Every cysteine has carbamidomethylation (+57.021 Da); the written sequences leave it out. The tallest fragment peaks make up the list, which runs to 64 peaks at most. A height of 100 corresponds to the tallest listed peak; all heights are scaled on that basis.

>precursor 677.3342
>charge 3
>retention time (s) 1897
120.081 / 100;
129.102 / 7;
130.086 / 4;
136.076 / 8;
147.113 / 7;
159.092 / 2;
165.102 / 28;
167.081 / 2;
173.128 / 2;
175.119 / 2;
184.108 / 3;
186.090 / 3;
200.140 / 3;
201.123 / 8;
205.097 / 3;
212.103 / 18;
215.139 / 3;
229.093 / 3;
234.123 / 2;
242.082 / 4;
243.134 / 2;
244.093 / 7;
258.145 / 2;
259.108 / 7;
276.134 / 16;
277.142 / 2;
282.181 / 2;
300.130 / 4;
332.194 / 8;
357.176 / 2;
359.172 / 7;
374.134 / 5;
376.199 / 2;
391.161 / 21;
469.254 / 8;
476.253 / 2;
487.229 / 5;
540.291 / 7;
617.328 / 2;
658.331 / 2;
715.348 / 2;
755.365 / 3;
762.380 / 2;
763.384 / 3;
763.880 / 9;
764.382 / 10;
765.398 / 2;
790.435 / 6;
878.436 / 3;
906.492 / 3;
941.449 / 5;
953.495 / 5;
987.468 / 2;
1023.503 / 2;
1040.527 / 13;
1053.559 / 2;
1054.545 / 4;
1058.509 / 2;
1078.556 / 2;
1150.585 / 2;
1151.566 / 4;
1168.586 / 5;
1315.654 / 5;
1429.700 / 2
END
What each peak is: 147.11 [y1], 332.19 [y3], 469.25 [y4], 540.29 [y5], 790.44 [y7], 953.50 [y8], 1040.53 [y9], 1168.59 [y10], 1315.65 [y11], 658.33 [y11 2+], 1429.70 [y12], 763.88 [y13 2+], 276.13 [b2], 391.16 [b3], 715.35 [b6], 129.10 [y1-H2O], 130.09 [y1-NH3], 258.15 [y2-NH3], 1023.50 [y9-NH3], 1150.59 [y10-H2O], 1151.57 [y10-NH3], 755.37 [y13-NH3 2+], 259.11 [b2-NH3], 374.13 [b3-NH3], 184.11 [internal-PN-CO], 212.10 [internal-PN], 244.09 [internal-QD], 357.18 [internal-QDL], 359.17 [internal-PNF], 487.23 [internal-PNFQ], 120.08 [immonium F], 136.08 [immonium Y], 764.38 [y13 2+ isotope]
Candidate sequences:
1. FQDLPNFQSYLHAHGQK: 0.99
Modifications: none; Formula: C93H132N26O26; Protein match: Maltase-glucoamylase (MGAM, A0A8V0XE23); Taxon: Gallus gallus; Observed mass: 2028.981 Da; Order not shown by the fragments: F1-Q2, L11-H12, G15-Q16

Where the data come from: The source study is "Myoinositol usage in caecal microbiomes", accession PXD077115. The sample originates from Gallus gallus. Conditions of this sample: material: enrichment culture cell pellet from caecal digesta; treatment: 13C-labelled myo-inositol, 1 mM; dose: 1 mM; time: 8 hour incubation; medium: anaerobic minimal medium, 39 °C. Protein digestion was performed with trypsin. Note that the data were acquired on Q Exactive HF with HCD fragmentation.